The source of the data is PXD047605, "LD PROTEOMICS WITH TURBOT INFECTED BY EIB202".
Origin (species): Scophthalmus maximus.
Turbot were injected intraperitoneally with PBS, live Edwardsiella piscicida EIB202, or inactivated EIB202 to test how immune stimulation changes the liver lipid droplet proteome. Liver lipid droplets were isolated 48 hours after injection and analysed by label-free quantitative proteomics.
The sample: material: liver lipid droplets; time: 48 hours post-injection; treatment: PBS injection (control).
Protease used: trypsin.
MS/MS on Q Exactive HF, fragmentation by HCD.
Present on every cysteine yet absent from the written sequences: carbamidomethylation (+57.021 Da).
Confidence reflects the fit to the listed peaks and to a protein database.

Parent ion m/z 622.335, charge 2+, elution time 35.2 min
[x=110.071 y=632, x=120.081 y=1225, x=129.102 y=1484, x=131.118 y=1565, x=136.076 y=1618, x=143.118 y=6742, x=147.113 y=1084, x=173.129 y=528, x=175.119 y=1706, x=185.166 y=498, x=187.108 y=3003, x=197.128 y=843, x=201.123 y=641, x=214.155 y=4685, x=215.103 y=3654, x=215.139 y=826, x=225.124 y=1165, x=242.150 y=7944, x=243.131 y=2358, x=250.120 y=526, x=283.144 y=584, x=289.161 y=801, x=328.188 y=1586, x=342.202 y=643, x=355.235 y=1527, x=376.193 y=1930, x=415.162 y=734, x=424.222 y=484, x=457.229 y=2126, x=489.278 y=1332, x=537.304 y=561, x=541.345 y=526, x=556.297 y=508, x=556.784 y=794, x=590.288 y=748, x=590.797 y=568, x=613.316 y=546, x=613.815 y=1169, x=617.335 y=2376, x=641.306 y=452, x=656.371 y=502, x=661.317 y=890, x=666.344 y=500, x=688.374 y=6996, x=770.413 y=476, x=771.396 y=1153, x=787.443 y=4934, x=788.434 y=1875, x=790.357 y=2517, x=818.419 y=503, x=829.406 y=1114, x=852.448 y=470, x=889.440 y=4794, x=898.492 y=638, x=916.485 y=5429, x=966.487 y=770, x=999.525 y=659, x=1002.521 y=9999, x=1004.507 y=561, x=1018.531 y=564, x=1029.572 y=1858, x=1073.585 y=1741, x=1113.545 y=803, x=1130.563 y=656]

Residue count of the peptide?
12 amino acid residues.

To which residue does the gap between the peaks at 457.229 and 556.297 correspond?
A gap of 99.068 fits valine (V), residue mass 99.068.

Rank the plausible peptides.
DVIEVAQISGGR
Confidence in the match: confident
Competing matches: none in contention

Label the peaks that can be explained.
y1 +R (175.119), y3 +GG (289.161), y4 +S (376.193), y5 +I (489.278), y6 +Q (617.335), y7 +A (688.374), y8 +V (787.443), y9 +E (916.485), y10 +I (1029.572), b2 +DV (215.103), b3 +I (328.188), b4 +E (457.229), b5 +V (556.297), y8-NH3 (770.413), a2 (187.108), int(VIE) (342.202)

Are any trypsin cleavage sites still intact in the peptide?
Missed cleavages: none.